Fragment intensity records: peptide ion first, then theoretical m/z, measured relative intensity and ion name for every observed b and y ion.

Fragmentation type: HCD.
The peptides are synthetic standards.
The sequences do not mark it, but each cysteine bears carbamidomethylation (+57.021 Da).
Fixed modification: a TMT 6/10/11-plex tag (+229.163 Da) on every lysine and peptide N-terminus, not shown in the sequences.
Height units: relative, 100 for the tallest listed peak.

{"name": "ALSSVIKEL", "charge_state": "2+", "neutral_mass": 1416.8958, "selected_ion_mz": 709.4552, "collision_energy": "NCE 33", "data": [[301.207,52,"b_1"],[414.291,48,"b_2"],[501.323,21,"b_3"],[579.387,67,"b_7(2+)"],[588.355,17,"b_4"],[618.402,32,"y_3"],[643.908,100,"b_8(2+)"],[687.424,41,"b_5"],[731.486,30,"y_4"],[800.508,27,"b_6"],[830.555,8,"y_5"],[917.587,17,"y_6"],[1004.619,37,"y_7"],[1117.703,31,"y_8"]]}

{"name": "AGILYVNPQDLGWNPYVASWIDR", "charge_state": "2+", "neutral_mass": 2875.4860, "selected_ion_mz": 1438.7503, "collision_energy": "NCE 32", "data": [[175.119,44,"y_1"],[290.146,5,"y_2"],[301.207,21,"b_1"],[358.229,18,"b_2"],[403.230,4,"y_3"],[471.313,60,"b_3"],[584.397,80,"b_4"],[589.309,6,"y_4"],[676.341,18,"y_5"],[747.460,80,"b_5"],[846.529,78,"b_6"],[958.968,4,"y_16(2+)"],[960.572,100,"b_7"],[1106.563,35,"y_9"],[1203.598,4,"y_20(2+)"],[1220.606,17,"y_10"],[1300.710,31,"b_10"],[1413.794,8,"b_11"],[1463.707,10,"y_12"],[1576.791,21,"y_13"],[1691.818,4,"y_14"],[1916.929,10,"y_16"]]}

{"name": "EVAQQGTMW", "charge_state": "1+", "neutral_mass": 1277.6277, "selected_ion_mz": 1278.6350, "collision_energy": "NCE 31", "data": [[205.097,3,"y_1"],[336.138,3,"y_2"],[359.213,61,"b_1"],[458.281,73,"b_2"],[529.318,77,"b_3"],[622.265,3,"y_5"],[657.377,100,"b_4"],[750.324,1,"y_6"],[785.435,73,"b_5"],[842.457,50,"b_6"],[943.505,77,"b_7"],[1074.545,38,"b_8"]]}